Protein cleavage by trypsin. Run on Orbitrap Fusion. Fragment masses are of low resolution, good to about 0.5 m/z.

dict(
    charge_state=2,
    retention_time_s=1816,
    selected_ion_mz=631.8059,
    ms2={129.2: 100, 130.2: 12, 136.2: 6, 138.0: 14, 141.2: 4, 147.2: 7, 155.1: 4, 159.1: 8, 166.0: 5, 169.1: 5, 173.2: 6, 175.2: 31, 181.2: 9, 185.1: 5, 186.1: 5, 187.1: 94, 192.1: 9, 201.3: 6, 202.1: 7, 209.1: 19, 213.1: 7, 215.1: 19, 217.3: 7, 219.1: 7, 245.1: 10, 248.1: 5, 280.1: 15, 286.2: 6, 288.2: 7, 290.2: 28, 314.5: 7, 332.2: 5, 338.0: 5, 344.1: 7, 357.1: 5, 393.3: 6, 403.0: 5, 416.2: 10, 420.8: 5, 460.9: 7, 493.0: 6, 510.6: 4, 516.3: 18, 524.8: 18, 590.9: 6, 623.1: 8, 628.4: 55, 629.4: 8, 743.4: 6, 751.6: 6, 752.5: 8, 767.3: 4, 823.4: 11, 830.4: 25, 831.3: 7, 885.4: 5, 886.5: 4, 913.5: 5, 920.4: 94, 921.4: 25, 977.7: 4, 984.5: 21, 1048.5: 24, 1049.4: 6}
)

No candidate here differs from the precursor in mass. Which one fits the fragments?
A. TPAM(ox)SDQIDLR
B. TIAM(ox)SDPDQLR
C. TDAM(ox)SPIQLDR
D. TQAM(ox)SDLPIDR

Final answer: B, TIAM(ox)SDPDQLR. The b and y ion matches total 4 for A, 12 for B, 5 for C and 3 for D.

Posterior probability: 99%
Annotated peaks:
y1 175.2
a2 187.1
b2 215.1
b3 286.2
y2 288.2
y3 416.2
y9 2+ 524.8
parent-H2O 2+ 623.1
y5 628.4
y5 M+1 629.4
y6 743.4
y7 830.4
y7 M+1 831.3
y9 1048.5
y9 M+1 1049.4